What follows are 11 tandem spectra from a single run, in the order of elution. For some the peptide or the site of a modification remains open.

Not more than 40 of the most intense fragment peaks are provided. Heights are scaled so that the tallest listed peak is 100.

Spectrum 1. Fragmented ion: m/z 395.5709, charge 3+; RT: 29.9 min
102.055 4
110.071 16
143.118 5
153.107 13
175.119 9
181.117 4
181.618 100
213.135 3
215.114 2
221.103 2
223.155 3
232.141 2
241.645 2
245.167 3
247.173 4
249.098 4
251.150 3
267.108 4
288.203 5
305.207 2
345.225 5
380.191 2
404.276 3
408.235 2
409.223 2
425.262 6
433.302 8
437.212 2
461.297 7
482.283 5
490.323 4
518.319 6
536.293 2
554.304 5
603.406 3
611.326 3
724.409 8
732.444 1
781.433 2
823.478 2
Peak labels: 110.071: H immonium | 175.119: y1+ | 724.409: y5+ | 461.297: b2+ | 425.262: y3+ | 288.203: y2+ | 213.135: y3++ | 611.326: y4+ | 408.235: y3-NH3+ | 437.212: int LE(+57.02)H | 781.433: y6+
Putative IDs:
- (+304.21)-VGLE(+57.02)HLR (confidence 0.35)

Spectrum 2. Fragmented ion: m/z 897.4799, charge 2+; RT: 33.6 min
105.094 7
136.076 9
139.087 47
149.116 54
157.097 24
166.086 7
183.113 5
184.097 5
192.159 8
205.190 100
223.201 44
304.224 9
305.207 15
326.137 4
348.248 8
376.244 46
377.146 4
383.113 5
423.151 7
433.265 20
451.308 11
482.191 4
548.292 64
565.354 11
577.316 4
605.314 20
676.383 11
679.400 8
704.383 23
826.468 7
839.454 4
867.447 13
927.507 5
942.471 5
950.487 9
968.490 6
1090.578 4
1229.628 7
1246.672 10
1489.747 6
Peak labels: 548.292: b3+ | 376.244: b1+ | 157.097: int GV | 704.383: b5+ | 433.265: b2+ | 605.314: b4+ | 867.447: b6+ | 451.308: y1+ | 676.383: a5+ | 565.354: y2+ | 1246.672: y8+ | 136.076: Y immonium | 950.487: b7-H2O+ | 679.400: y3+ | 348.248: a1+ | 826.468: y4+ | 1229.628: y8-NH3+ | 968.490: b7+ | 927.507: y5+ | 839.454: a6+ | 1090.578: y6+ | 577.316: a4+
Putative IDs:
- (+304.21)-AGN(+0.98)GVYTFNNK(+304.21) (confidence 0.99)

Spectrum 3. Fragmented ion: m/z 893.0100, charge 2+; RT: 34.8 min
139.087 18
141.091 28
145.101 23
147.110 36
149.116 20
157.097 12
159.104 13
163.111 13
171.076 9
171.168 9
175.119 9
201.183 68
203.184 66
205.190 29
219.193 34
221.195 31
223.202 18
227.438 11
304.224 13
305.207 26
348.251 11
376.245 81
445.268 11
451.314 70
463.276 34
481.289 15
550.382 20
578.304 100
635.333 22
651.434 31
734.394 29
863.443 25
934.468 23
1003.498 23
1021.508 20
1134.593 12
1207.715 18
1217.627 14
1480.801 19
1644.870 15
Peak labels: 578.304: b3+ | 376.245: b1+ | 451.314: y1+ | 463.276: b2+ | 651.434: y3+ | 734.394: b5+ | 863.443: b6+ | 1003.498: b8-H2O+ | 934.468: b7+ | 635.333: b4+ | 550.382: y2+ | 1021.508: b8+ | 1207.715: y9+ | 1217.627: b10-H2O+ | 157.097: int GV | 1134.593: b9+ | 445.268: b2-H2O+ | 348.251: a1+
Putative IDs:
- (+304.21)-ASN(+0.98)GVEASITVK(+304.21) (confidence 0.99)

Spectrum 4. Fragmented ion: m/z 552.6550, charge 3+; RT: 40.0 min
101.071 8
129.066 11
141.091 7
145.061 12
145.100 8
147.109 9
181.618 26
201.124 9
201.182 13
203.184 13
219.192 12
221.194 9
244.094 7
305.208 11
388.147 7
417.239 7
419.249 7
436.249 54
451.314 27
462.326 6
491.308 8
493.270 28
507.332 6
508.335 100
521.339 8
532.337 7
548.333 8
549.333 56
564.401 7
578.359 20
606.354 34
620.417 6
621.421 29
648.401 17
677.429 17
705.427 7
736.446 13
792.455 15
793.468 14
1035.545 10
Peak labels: 549.333: b2+ | 436.249: b1+ | 451.314: y1+ | 648.401: b3+ | 792.455: b5+ | 793.468: y4+ | 736.446: y3+ | 305.208: intact tag | 521.339: a2+ | 564.401: y2+
Putative IDs:
- (+304.21)-MLVSGAGD(+57.02)IK(+304.21) (confidence 0.50)

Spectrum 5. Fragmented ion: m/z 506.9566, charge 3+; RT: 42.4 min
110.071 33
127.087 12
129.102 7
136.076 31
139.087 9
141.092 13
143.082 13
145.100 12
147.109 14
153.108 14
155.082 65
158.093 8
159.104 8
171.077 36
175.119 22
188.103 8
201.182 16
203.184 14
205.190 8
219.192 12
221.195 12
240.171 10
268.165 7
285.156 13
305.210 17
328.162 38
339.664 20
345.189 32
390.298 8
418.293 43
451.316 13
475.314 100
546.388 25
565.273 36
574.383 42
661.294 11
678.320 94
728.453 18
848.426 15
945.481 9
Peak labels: 475.314: b2+ | 678.320: y6+ | 155.082: int PG | 418.293: b1+ | 574.383: b3+ | 328.162: y3-NH3+ | 171.077: int P(+15.99)G | 565.273: y5+ | 345.189: y3+ | 136.076: Y immonium | 546.388: a3+ | 175.119: y1+ | 339.664: y6++ | 728.453: b5+ | 305.210: intact tag | 848.426: y8+ | 143.082: int P(+15.99)G-CO | 127.087: int PG-CO | 661.294: y6-NH3+ | 945.481: y9+ | 390.298: a1+ | 158.093: y1-NH3+ | 268.165: int PGL
Putative IDs:
- (+304.21)-LGVPGLP(+15.99)GYP(+15.99)GR (confidence 0.75)

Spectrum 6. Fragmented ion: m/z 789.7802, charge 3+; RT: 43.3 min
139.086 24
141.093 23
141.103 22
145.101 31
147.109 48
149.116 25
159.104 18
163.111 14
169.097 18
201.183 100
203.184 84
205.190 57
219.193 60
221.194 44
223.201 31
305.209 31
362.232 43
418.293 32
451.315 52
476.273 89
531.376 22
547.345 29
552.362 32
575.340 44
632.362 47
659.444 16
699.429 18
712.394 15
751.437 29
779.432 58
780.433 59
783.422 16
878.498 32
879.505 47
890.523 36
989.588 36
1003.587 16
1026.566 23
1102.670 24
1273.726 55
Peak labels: 451.315: y1+ | 989.588: b7+ | 890.523: b6+ | 552.362: y2+ | 418.293: b1+ | 305.209: intact tag | 1102.670: b8+ | 531.376: b2+ | 783.422: y4+ | 659.444: b3+ | 712.394: y3+
Putative IDs:
- (+304.21)-LLQSSGVLPAGQQAC(+57.02)TK(+304.21) selected as M+1 (confidence 0.98)

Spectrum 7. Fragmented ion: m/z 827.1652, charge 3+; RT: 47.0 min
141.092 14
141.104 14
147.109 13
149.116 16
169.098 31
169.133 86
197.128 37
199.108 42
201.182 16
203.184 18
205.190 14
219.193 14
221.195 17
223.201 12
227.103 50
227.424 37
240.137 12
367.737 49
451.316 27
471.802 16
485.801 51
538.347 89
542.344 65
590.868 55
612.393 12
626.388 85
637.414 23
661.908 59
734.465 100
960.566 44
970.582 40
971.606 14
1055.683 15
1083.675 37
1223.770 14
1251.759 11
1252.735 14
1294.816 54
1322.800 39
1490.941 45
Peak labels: 734.465: y4+ | 538.347: y2+ | 169.133: int PV-CO | 626.388: b9++ | 542.344: b7++ | 661.908: b10++ | 590.868: b8++ | 485.801: b6++ | 227.103: int PE | 367.737: y4++ | 960.566: y6+ | 199.108: int PE-CO | 970.582: b6+ | 1322.800: b10+ | 197.128: int PV | 1083.675: b7+ | 169.098: int PA | 451.316: y1+ | 637.414: y3+ | 1055.683: a7+ | 1223.770: a9+ | 1251.759: b9+
Putative IDs:
- (+304.21)-GLRPLELPAAPVPEPVSK(+304.21) selected as M+1 (confidence 0.99)

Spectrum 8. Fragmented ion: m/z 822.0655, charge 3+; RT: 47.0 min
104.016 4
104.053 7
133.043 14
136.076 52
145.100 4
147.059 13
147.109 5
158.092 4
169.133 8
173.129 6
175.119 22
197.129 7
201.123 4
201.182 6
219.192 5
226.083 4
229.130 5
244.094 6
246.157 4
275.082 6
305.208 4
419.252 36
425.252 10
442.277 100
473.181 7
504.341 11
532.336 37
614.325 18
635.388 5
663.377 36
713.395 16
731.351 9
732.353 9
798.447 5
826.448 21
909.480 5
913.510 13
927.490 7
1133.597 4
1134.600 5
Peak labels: 442.277: y4+ | 136.076: Y immonium | 532.336: b2+ | 419.252: b1+ | 663.377: b3+ | 175.119: y1+ | 826.448: b4+ | 614.325: y6+ | 713.395: y7+ | 133.043: C(cam) immonium | 913.510: y9+ | 504.341: a2+ | 425.252: y4-NH3+ | 169.133: int PV-CO | 104.053: M immonium | 197.129: int PV | 927.490: b5+ | 244.094: int NE | 173.129: int SL-CO | 275.082: int C(+57.02)N | 909.480: b5-H2O+ | 229.130: y2-NH3+ | 1134.600: y11+ 13C | 635.388: a3+ | 798.447: a4+ | 226.083: int NE-H2O | 1133.597: y11+ | 201.123: int SL | 246.157: y2+ | 158.092: y1-NH3+
Putative IDs:
- (+304.21)-NIMYTC(+57.02)NEGYSLVGDPVAR selected as M+1 (confidence 0.80)
- (+304.21)-NIMYTC(+57.02)N(+0.98)EGYSLVGDPVAR (confidence 0.20)
Deamidation and a 13C precursor both add about 1 Da.

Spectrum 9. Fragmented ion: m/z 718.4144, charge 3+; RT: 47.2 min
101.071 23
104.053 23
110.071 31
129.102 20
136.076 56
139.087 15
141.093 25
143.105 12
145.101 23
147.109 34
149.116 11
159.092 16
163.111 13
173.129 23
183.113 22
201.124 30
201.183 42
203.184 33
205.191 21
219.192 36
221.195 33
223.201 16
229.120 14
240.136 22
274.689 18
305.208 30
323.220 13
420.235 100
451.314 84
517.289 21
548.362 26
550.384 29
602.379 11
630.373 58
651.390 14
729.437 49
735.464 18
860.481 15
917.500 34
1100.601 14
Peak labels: 420.235: b1+ | 451.314: y1+ | 630.373: b3+ | 729.437: b4+ | 917.500: b6+ | 305.208: intact tag | 550.384: y2+ | 104.053: M immonium | 101.071: Q immonium | 517.289: b2+ | 735.464: y4+ | 860.481: b5+ | 602.379: a3+
Putative IDs:
- (+304.21)-DPIVMGVTVEAGQVK(+304.21) selected as M+2 (confidence 0.99)

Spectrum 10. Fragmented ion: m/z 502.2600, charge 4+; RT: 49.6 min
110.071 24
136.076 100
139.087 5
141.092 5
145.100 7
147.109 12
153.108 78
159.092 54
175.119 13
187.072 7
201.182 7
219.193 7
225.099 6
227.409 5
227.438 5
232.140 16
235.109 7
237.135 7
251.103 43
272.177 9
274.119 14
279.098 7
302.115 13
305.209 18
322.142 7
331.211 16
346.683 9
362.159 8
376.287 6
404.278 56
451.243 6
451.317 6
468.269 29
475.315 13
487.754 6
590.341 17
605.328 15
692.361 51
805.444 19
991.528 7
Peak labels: 136.076: Y immonium | 404.278: b1+ | 159.092: W immonium | 692.361: y6+ | 251.103: int N(+0.98)Y-CO | 468.269: y4+ | 110.071: H immonium | 805.444: y7+ | 590.341: b3+ | 331.211: y3+ | 232.140: y2+ | 605.328: y5+ | 274.119: int DW-CO | 302.115: int DW | 475.315: b2+ | 175.119: y1+ | 346.683: y6++ | 362.159: int SHH | 187.072: int AN(+0.98) | 237.135: int HV | 991.528: y8+ | 279.098: int N(+0.98)Y | 487.754: y8-NH3++ | 376.287: a1+ | 225.099: int SH | 451.243: y4-NH3+
Putative IDs:
- (+304.21)-VAN(+0.98)YFDWISHHVGR (confidence 0.90)

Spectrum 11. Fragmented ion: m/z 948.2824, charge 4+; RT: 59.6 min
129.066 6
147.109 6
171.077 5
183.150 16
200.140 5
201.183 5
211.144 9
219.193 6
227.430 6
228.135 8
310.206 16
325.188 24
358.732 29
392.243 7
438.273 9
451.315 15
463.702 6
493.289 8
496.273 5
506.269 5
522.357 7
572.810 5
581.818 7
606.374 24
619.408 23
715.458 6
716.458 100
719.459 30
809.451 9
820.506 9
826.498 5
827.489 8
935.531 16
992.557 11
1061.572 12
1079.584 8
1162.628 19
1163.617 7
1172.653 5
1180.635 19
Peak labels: 716.458: y4+ | 719.459: b4+ | 358.732: y4++ | 606.374: b3+ | 325.188: int PIN | 619.408: y3+ | 1162.628: b9-H2O+ | 1180.635: b9+ | 183.150: int PI-CO | 310.206: y3++ | 935.531: b6+ | 451.315: y1+ | 1061.572: b8-H2O+ | 992.557: b7+ | 211.144: int PI | 820.506: b5+ | 1079.584: b8+ | 228.135: int IN | 827.489: y5-NH3+ | 493.289: b2+ | 522.357: y2+ | 392.243: b1+ | 129.066: int GA | 1172.653: y9+ | 200.140: int IN-CO
Putative IDs:
- (+304.21)-STLITDGSTPINLFNTALGLLGLGAEAQPPAK(+304.21) selected as M+1 (confidence 0.60)
- (+304.21)-STLITDGSTPINLFN(+0.98)TALGLLGLGAEAQPPAK(+304.21) (confidence 0.25)
Deamidation and a 13C precursor both add about 1 Da.

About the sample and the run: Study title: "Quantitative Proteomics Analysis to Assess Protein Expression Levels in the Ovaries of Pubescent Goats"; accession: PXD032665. This one is from Capra hircus. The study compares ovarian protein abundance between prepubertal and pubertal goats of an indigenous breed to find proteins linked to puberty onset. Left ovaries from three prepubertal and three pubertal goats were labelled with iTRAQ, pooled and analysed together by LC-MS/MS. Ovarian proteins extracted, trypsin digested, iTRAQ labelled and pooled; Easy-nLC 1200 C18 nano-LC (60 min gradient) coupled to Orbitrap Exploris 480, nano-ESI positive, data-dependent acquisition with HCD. Recorded for this sample: strain: Anhui white goat; material: ovary; itraq mix: prepubertal and pubertal ovaries. The digest was prepared with trypsin.